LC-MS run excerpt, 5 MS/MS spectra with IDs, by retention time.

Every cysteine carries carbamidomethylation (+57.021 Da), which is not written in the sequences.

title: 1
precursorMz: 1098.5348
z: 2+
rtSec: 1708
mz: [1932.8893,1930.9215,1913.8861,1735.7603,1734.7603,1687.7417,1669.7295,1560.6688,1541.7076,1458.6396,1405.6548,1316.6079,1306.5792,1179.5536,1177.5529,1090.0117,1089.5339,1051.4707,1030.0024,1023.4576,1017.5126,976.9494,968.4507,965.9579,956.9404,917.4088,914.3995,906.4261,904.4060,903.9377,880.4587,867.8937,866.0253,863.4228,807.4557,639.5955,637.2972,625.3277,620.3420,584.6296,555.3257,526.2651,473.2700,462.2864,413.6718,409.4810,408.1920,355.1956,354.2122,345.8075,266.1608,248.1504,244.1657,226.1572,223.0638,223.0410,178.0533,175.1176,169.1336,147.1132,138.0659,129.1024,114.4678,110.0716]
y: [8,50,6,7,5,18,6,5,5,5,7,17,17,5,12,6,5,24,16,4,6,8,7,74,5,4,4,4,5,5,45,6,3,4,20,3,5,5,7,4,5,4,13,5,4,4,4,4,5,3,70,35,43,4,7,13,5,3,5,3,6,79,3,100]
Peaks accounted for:
  110.0716 imm. H
  129.1024 y1-H2O
  965.9579 y16²⁺
  266.1608 b2
  1930.9215 y16
  880.4587 y7
  244.1657 y2
  248.1504 b2-H2O
  1316.6079 b11
  1306.5792 y10
  1030.0024 y17²⁺
  473.2700 y4
  1177.5529 y9
  976.9494 b16²⁺
  968.4507 b16-NH3²⁺
  620.3420 y5
  1405.6548 y11
  1735.7603 y14 M+1
  1090.0117 prec-NH3²⁺
  1913.8861 y16-NH3
  1017.5126 y8
  867.8937 y14²⁺
  462.2864 b4
  354.2122 y3-H2O
  1734.7603 y14
  1089.5339 prec-H2O²⁺
  625.3277 internal PVSNQV
  956.9404 y16-H2O²⁺
  1179.5536 b10
  903.9377 b15-H2O²⁺
  904.4060 b15-NH3²⁺
  637.2972 internal PYFTQ
  408.1920 internal PYF
  355.1956 y3-NH3
  526.2651 internal PVSNQ
  863.4228 y7-NH3
  147.1132 y1
Ranking:
* HKPVSNQVECHPYFTQPK (99%)
Share of listed intensity explained: 80%

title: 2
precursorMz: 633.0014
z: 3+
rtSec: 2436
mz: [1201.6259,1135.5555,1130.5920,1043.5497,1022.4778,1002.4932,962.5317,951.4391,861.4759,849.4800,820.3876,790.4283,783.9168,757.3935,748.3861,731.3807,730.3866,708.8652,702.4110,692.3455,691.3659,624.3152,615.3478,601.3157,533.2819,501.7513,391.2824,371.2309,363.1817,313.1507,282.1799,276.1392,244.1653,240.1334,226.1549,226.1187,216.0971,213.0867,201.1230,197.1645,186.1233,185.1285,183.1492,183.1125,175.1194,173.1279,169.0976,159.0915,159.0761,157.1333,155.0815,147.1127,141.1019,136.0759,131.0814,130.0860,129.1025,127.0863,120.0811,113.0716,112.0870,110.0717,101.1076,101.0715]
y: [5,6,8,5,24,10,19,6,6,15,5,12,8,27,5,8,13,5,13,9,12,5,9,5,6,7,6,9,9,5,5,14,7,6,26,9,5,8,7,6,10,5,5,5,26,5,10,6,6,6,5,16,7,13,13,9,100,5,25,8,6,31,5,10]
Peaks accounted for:
  110.0717 imm. H
  757.3935 y14²⁺
  175.1194 y1
  120.0811 imm. F
  849.4800 y7
  131.0814 a2
  702.4110 y6
  101.0715 imm. Q
  1130.5920 y10
  159.0761 b2
  112.0870 imm. R-NH3
  601.3157 y11²⁺
  1043.5497 y9
  1201.6259 y11
  708.8652 y13²⁺
  313.1507 internal PSQ
  101.1076 imm. K
  748.3861 y14-H2O²⁺
  216.0971 internal ASG
Ranking:
* SAPKPSQASGHFSVELVR (99%)
Share of listed intensity explained: 31%

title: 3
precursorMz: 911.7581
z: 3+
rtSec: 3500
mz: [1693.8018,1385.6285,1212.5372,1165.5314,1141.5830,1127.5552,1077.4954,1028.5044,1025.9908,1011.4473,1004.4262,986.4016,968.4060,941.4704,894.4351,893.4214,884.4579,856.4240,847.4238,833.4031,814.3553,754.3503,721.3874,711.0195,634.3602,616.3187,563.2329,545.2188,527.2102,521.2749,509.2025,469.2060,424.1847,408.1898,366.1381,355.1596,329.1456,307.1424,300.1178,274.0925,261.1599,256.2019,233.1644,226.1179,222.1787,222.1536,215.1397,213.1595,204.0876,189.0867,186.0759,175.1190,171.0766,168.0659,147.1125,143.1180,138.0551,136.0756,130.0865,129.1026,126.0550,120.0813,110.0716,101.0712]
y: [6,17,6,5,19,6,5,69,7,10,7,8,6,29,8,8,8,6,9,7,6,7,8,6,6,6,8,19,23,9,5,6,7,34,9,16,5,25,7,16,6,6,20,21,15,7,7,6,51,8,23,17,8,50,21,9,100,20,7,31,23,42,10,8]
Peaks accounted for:
  1028.5044 y9
  408.1898 y3
  129.1026 y1-H2O
  941.4704 y8
  307.1424 y2
  147.1125 y1
  136.0756 imm. Y
  545.2188 b6-H2O
  1141.5830 y10
  355.1596 internal PQE
  521.2749 y4
  721.3874 y6
  101.0712 imm. Q
  884.4579 y7
  189.0867 b2
  171.0766 b2-H2O
  563.2329 b6
  1004.4262 b11-H2O
  300.1178 b3-H2O
  130.0865 y1-NH3
  634.3602 y5
  469.2060 internal PQEN
  1693.8018 y15-NH3
Ranking:
* TSESGTPSSSTPQENTISGYSLLTCK via the M+1 peak (85%)
* other (15%)
Share of listed intensity explained: 38%

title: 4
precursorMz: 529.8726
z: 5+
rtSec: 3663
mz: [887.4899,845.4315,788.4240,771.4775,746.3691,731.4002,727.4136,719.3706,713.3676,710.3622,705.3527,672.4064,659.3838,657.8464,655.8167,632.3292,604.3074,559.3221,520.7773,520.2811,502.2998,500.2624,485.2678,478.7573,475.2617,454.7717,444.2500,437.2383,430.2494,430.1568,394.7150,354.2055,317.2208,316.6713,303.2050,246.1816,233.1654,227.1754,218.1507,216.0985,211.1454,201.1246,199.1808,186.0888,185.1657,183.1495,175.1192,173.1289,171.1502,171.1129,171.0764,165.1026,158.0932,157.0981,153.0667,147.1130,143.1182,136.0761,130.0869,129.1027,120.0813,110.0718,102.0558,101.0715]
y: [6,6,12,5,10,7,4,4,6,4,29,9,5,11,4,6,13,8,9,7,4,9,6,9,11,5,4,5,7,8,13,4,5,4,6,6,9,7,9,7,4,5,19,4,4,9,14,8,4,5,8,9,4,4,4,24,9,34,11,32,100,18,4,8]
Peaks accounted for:
  120.0813 imm. F
  136.0761 imm. Y
  129.1027 y1-H2O
  147.1130 y1
  110.0718 imm. H
  394.7150 b7²⁺
  788.4240 b7
  130.0869 y1-NH3
  746.3691 y7
  218.1507 y2
  478.7573 b9-H2O²⁺
  183.1495 a2
  143.1182 internal AV-CO
  101.0715 imm. Q
  430.1568 internal DENA
  216.0985 internal SQ
  731.4002 b6
  887.4899 b8
  845.4315 y8
  632.3292 b5
  485.2678 b4
  171.1129 internal AV
  317.2208 y3
  201.1246 y2-NH3
  157.0981 internal VG
  102.0558 imm. E
  502.2998 y5
  316.6713 b5²⁺
  186.0888 internal NA
  710.3622 b13-H2O²⁺
  211.1454 b2
  444.2500 b8²⁺
  719.3706 b13²⁺
  158.0932 internal NA-CO
Ranking:
* PIHHFVGVSTFSQYTVVDENAVAK (99%)
Share of listed intensity explained: 62%

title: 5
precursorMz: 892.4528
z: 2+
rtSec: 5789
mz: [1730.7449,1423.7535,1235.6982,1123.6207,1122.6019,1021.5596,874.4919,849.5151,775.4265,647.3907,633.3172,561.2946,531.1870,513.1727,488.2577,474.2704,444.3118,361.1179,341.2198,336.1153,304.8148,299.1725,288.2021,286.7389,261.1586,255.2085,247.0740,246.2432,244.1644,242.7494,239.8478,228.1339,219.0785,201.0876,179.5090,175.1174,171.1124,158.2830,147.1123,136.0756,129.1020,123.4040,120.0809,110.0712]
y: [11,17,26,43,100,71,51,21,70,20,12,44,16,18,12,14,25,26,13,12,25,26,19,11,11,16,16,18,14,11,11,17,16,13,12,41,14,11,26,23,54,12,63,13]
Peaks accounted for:
  1122.6019 y10
  1021.5596 y9
  775.4265 y7
  120.0809 imm. F
  874.4919 y8
  561.2946 y5
  175.1174 y1
  361.1179 b3
  1235.6982 y11
  288.2021 y2
  1423.7535 y13
  531.1870 b5-H2O
  247.0740 b2
  219.0785 a2
  474.2704 y4
Ranking:
* N[Deamidated]MNSTLTFVTLSGELR (95%)
Share of listed intensity explained: 53%

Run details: Taxonomy: Homo sapiens. Recorded for this sample: material: liver tissue; method: LC-MS/MS, Q Exactive HF. Digestion: trypsin. Fragmentation mode: HCD.